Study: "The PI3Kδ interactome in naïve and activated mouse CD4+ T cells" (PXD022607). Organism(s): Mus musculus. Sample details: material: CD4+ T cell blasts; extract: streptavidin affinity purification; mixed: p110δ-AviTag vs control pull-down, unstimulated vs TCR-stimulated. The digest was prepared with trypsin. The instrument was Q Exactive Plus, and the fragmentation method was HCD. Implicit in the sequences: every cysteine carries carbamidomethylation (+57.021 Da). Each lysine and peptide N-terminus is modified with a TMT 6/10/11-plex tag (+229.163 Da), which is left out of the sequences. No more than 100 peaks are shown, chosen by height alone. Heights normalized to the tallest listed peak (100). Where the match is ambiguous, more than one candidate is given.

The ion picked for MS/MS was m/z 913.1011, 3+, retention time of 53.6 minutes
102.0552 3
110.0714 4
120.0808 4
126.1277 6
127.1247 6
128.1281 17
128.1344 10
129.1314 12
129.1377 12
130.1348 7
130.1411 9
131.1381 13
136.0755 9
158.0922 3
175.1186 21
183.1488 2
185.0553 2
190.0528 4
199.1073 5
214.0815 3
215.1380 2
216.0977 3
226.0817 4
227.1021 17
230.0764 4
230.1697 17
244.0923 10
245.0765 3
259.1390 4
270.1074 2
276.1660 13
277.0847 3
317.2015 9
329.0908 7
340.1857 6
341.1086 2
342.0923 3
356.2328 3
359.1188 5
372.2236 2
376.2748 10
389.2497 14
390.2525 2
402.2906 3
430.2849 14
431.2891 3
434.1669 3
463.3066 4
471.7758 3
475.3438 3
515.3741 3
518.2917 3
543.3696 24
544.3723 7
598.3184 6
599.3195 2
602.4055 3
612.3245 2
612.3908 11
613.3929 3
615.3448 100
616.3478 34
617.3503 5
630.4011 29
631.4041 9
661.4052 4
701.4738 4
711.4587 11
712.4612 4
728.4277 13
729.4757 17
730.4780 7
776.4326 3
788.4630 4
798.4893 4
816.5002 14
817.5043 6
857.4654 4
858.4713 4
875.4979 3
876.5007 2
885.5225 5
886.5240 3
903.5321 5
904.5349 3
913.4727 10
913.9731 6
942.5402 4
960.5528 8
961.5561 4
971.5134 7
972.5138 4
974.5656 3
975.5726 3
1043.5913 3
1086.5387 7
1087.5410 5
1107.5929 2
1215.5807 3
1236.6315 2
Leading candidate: SLLSVSSGM[Oxidation]EGDNEDNEIPEITR
Probability: 99%
PTMs: oxidation on M9
Monoisotopic mass: 2736.2963 Da
Mass error: -5.4 ppm
Protein: Phosphoinositide 3-kinase adapter protein 1 (Pik3ap1, Q9EQ32)
Position in protein: 734-756
Taxon: Mus musculus
Precursor neutral mass: 2736.281 Da
Residues the ladder does not order: G11-N13
Peaks accounted for:
| m/z | ion |
|---|---|
| 175.1186 | y1 |
| 276.1660 | y2 |
| 389.2497 | y3 |
| 518.2917 | y4 |
| 615.3448 | y5 |
| 728.4277 | y6 |
| 857.4654 | y7 |
| 971.5134 | y8 |
| 1086.5387 | y9 |
| 1215.5807 | y10 |
| 317.2015 | b1 |
| 430.2849 | b2 |
| 543.3696 | b3 |
| 630.4011 | b4 |
| 729.4757 | b5 |
| 816.5002 | b6 |
| 903.5321 | b7 |
| 960.5528 | b8 |
| 1107.5929 | b9 |
| 1236.6315 | b10 |
| 158.0922 | y1-NH3 |
| 259.1390 | y2-NH3 |
| 372.2236 | y3-NH3 |
| 598.3184 | y5-NH3 |
| 612.3908 | b4-H2O |
| 711.4587 | b5-H2O |
| 798.4893 | b6-H2O |
| 885.5225 | b7-H2O |
| 942.5402 | b8-H2O |
| 1043.5913 | b9-CH4SO |
| 402.2906 | a2 |
| 515.3741 | a3 |
| 602.4055 | a4 |
| 701.4738 | a5 |
| 199.1073 | int(PE-CO) |
| 215.1380 | int(IT) |
| 216.0977 | int(NE-CO) |
| 226.0817 | int(NE-H2O) |
| 227.1021 | int(PE) |
| 230.0764 | int(DN) |
| 244.0923 | int(NE) |
| 245.0765 | int(ED) |
| 277.0847 | int(M[Oxidation]E) |
| 340.1857 | int(EIP) |
| 341.1086 | int(DNE-H2O) |
| 359.1188 | int(DNE) |
| 102.0552 | imm(E) |
| 230.1697 | whole tag |
| 126.1277 | reporter |
| 127.1247 | reporter |
| 128.1281 | reporter |
| 128.1344 | reporter |
| 129.1314 | reporter |
| 129.1377 | reporter |
| 130.1348 | reporter |
| 130.1411 | reporter |
| 131.1381 | reporter |
| 390.2525 | y3 isotope |
| 431.2891 | b2 isotope |
| 544.3723 | b3 isotope |
| 599.3195 | y5-NH3 isotope |
| 613.3929 | b4-H2O isotope |
| 616.3478 | y5 isotope |
| 617.3503 | y5 2nd isotope |
| 631.4041 | b4 isotope |
| 712.4612 | b5-H2O isotope |
| 730.4780 | b5 isotope |
| 817.5043 | b6 isotope |
| 858.4713 | y7 isotope |
| 886.5240 | b7-H2O isotope |
| 904.5349 | b7 isotope |
| 961.5561 | b8 isotope |
| 972.5138 | y8 isotope |
| 1087.5410 | y9 isotope |